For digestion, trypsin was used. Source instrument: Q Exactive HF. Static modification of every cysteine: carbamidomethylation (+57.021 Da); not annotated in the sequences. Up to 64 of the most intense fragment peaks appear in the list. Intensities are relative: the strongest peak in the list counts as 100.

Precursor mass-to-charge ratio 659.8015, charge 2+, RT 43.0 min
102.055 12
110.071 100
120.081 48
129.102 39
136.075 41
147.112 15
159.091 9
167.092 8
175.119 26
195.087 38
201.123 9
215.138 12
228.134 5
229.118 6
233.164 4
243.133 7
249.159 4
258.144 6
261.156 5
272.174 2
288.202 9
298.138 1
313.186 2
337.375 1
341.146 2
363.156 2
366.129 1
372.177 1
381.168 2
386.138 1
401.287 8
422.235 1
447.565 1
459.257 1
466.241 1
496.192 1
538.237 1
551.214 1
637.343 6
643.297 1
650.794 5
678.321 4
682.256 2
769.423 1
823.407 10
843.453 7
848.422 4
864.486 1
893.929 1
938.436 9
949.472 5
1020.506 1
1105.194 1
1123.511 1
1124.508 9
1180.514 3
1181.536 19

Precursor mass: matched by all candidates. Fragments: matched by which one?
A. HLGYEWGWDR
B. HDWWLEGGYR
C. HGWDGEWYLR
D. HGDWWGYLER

The answer is C. Matched b and y ion counts: 2 for A, 2 for B, 11 for C and 7 for D.

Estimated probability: 99%
Fragment ions: 102.06 -> imm(E); 110.07 -> imm(H); 136.08 -> imm(Y); 159.09 -> imm(W); 167.09 -> a2; 175.12 -> y1; 195.09 -> b2; 288.20 -> y2; 363.16 -> b3-H2O; 381.17 -> b3; 496.19 -> b4; 637.34 -> y4; 650.79 -> precursor-H2O^2+; 682.26 -> b6; 823.41 -> y6; 938.44 -> y7; 1124.51 -> y8; 1181.54 -> y9